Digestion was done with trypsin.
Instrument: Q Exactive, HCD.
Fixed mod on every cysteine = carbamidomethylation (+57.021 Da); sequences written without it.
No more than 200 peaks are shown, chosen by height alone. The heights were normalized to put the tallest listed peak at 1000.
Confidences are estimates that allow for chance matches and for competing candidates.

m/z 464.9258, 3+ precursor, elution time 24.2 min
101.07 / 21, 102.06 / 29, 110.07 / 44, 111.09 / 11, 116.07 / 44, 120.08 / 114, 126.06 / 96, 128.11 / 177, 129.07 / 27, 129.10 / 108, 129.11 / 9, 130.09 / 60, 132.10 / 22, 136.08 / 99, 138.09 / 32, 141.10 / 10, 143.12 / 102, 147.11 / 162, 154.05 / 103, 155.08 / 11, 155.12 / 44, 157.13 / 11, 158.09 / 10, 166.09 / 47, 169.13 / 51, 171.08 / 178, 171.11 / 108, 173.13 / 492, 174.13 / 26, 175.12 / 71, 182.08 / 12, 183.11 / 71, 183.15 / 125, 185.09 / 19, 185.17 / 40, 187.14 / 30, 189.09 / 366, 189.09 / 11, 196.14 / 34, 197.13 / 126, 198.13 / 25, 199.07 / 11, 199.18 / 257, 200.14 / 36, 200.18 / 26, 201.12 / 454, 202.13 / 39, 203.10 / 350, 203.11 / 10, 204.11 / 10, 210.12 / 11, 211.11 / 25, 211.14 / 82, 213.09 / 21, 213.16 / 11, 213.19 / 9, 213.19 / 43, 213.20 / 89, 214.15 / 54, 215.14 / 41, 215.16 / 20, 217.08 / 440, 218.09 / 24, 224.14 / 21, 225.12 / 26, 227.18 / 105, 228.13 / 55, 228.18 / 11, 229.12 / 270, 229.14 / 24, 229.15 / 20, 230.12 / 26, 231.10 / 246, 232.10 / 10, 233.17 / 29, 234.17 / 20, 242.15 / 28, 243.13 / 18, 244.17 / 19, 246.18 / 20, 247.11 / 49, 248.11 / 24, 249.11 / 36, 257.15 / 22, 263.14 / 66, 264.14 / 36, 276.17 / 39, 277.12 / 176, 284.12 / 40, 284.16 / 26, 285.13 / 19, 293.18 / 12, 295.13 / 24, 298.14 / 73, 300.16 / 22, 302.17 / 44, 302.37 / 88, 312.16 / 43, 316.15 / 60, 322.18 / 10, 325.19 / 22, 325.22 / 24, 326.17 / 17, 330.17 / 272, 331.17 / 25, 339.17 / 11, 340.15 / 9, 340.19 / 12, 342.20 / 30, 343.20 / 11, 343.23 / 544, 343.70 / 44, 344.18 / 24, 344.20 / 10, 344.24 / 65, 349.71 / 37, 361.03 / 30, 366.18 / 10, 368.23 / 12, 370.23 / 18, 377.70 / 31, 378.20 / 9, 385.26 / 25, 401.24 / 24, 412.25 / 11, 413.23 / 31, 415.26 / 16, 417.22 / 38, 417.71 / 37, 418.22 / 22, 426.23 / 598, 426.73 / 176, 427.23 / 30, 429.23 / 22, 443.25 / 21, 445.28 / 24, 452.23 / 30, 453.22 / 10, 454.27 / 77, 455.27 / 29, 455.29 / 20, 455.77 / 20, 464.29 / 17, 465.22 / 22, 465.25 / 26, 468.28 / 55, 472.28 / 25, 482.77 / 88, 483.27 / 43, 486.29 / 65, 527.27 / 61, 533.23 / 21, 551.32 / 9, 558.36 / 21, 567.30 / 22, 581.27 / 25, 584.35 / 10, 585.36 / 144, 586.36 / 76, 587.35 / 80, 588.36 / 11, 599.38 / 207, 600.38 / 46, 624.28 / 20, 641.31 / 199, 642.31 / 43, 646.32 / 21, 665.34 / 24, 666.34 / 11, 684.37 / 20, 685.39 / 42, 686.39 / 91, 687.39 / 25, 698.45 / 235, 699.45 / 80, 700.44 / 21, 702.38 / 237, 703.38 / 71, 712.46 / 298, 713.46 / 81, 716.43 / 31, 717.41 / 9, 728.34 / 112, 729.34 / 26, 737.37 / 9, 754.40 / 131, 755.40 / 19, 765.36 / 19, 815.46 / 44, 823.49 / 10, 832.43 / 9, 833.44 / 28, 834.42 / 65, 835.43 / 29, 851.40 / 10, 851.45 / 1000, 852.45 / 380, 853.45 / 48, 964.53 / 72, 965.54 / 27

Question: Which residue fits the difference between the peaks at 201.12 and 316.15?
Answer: The gap comes to 115.03. The residue that fits is aspartate (D), residue mass 115.03.

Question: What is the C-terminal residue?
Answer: R (arginine).

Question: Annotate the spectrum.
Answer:
mz,ion
110.07,immonium H
158.09,y1-NH3
173.13,a2
174.13,a2 isotope
175.12,y1
183.11,b2-H2O
201.12,b2
202.13,b2 isotope
276.17,y2
298.14,b3-H2O
312.16,y5-H2O++
316.15,b3
325.19,int PLN
330.17,int TDI
331.17,int TDI isotope
342.20,int DII
377.70,y6++
378.20,y6++ isotope
401.24,a4
413.23,y3
417.22,y7-H2O++
417.71,y7-NH3++
418.22,y7-NH3++ isotope
426.23,y7++
426.73,y7++ isotope
427.23,y7++ 2nd isotope
429.23,b4
443.25,int TDII
482.77,y8++
483.27,y8++ isotope
527.27,y4
624.28,y5-NH3
641.31,y5
642.31,y5 isotope
737.37,y6-NH3
754.40,y6
755.40,y6 isotope
833.44,y7-H2O
834.42,y7-NH3
835.43,y7-NH3 isotope
851.45,y7
852.45,y7 isotope
853.45,y7 2nd isotope
964.53,y8
965.54,y8 isotope

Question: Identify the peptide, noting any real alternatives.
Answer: VTDIIPLNNHTR (prob. 99%)

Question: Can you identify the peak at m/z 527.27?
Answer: The ion y4 accounts for m/z 527.27: the last 4 residues (NHTR), charge 1+.

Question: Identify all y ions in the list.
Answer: y1, y2, y3, y4, y5, y6, y7 and y8.

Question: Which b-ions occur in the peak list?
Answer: b2, b3 and b4.